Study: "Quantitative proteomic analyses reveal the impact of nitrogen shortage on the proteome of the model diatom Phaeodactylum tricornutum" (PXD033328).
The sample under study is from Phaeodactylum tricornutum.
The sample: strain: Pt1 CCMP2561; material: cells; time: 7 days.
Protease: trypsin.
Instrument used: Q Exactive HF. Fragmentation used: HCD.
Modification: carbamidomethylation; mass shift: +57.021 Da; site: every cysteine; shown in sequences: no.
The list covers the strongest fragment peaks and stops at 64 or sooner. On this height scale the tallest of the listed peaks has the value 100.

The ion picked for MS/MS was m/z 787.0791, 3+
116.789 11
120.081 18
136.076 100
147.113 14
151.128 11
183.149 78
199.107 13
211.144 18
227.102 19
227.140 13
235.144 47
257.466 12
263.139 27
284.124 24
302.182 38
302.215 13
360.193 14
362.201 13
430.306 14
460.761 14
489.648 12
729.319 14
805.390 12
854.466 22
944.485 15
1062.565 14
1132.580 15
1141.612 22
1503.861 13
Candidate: VYPLPEGYEGLTSVTAHDALVK 90%
Modifications: none | Theoretical neutral mass: 2358.2107 Da | Precursor error: +2.0 ppm | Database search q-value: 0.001 | Taxon: Phaeodactylum tricornutum | Measured neutral mass: 2358.215 Da
Ions assigned: imm. Y at 136.076, y1 at 147.113, a2 at 235.144, b2 at 263.139, int(PEG) at 284.124, b3 at 360.193, y4 at 430.306, y8 at 854.466, y11 at 1141.612